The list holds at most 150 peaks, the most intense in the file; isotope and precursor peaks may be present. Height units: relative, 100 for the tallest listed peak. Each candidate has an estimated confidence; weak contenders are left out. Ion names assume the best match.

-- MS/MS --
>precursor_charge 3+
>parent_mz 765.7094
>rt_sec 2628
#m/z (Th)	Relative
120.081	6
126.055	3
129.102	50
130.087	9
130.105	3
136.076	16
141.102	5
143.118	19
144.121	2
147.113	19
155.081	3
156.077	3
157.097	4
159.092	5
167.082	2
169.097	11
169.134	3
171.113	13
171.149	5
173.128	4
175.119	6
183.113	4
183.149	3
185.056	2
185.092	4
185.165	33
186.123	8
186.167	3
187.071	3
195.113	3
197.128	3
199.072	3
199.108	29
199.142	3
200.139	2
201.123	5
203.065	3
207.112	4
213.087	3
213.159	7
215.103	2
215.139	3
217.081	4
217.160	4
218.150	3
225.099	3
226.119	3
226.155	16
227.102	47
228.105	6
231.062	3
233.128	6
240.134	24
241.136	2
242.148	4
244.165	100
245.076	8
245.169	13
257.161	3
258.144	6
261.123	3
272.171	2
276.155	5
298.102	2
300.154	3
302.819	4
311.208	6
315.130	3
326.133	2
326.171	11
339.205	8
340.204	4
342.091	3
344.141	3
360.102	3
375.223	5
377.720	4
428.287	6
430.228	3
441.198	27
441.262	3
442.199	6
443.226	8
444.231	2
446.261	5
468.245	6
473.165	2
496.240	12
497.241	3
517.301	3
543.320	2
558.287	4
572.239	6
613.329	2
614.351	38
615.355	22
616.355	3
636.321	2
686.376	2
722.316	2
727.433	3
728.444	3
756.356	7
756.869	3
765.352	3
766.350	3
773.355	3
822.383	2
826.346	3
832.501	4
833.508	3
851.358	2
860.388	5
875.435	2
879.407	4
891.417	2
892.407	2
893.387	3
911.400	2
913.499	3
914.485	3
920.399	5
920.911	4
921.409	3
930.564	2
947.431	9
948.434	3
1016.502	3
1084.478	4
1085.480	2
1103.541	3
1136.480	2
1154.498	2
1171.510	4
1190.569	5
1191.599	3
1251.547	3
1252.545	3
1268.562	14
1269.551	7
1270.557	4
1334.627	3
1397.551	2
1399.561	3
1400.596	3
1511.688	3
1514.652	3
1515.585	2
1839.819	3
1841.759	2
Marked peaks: 244.165 [y2]; 129.102 [y1-H2O]; 185.165 [a2]; 441.198 [int PEVD]; 147.113 [y1]; 226.155 [y2-H2O]; 245.169 [y2 isotope]; 326.171 [int PEV]; 130.087 [y1-NH3]; 443.226 [int KQAD]; 213.159 [b2]; 756.356 [y14++]; 572.239 [int PEVDM]; 442.199 [int PEVD isotope]; 159.092 [immonium W]; 1190.569 [y11]; 558.287 [y5]; 879.407 [y16++]; 1103.541 [y10]; 315.130 [int QAD]; 130.105 [y1-H2O isotope]; 186.167 [a2 isotope]; 430.228 [y4]; 1016.502 [y9]; 1839.819 [y17-NH3]; 686.376 [y6]; 444.231 [int KQAD isotope]
Peptide candidates:
- VIPEVDMPSHSSSGWKQADPK: 0.99
Modified residues: none | Theoretical neutral mass: 2294.1001 Da | Observed mass: 2294.106 Da | Residues the ladder does not order: V1-I2, P3-V5, D6-M7, P8-H10, S13-W15, A18-D19
Likely interfering peptide: GLAGKADYDEDDEDAIPAAVEK (3+), giving 171.113 [b2]; 242.148 [b3]; 276.155 [y2]; 375.223 [y3]; 446.261 [y4]; 613.329 [b7]; 614.351 [y6]; 727.433 [y7]; 891.417 [b9]; 913.499 [y9]

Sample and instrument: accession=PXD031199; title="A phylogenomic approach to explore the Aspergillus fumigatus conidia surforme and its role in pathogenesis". Experimental condition: material: conidial surface peptides (trypsin shaving); medium: potato dextrose agar. Protease used: trypsin. The data come from Q Exactive HF.